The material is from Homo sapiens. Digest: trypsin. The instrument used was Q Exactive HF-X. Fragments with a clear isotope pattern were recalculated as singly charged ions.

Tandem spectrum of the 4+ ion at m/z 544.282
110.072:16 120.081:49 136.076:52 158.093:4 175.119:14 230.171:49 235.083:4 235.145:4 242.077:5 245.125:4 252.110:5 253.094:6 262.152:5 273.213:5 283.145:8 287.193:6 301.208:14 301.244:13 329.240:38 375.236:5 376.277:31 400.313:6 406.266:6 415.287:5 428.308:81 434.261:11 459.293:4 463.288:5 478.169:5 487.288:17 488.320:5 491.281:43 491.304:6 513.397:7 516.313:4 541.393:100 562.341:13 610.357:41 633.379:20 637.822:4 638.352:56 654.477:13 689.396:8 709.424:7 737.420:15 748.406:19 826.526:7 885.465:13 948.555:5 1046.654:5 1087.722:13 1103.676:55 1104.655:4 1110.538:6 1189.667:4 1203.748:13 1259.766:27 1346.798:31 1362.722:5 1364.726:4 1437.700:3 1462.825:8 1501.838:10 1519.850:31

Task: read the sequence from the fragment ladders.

The 4+ precursor at m/z 544.282 corresponds to a neutral mass of 2173.099 Da.

y series, read from the C-terminus, beginning at water plus a proton (19.018):
y1 376.277: +357.259 = K(+229.16)
y2 491.304: +115.027 = D
y3 562.341: +71.037 = A
y4 633.379: +71.038 = A
y5 748.406: +115.027 = D
y6 885.465: +137.059 = H
y? 1437.700: +552.235 = a gap (residues unknown)
Taking the last y ion from MH+ leaves 736.41 = a gap (residues unknown)

Start at 1.007 (a proton) and follow the b series from the N-terminus:
b1 287.193: +286.186 = G with the terminal +229.16
b2 434.261: +147.068 = F
b3 491.281: +57.020 = G
b4 638.352: +147.071 = F
b5 737.420: +99.068 = V

That gives [TMT6plex]-GFGFV[gap 552.235]HDAADK[TMT6plex]; these steps do not settle the rest.

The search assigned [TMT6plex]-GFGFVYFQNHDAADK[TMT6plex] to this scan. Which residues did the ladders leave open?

Gap 552.235 -> YFQN (552.233)
The peptide's calculated mass is 2173.100 Da.

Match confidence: 0.99
Fragment ions: imm H at 110.072, imm F at 120.081, imm Y at 136.076, whole tag at 230.171, b1 at 287.193, y1 at 376.277, a2 at 406.266, b2 at 434.261, a3 at 463.288, b3 at 491.281, y2 at 491.304, y3 at 562.341, a4 at 610.357, y4 at 633.379, y9^2 at 637.822, b4 at 638.352, a5 at 709.424, b5 at 737.420, y5 at 748.406, y6 at 885.465, y8-NH3 at 1110.538, y10 at 1437.700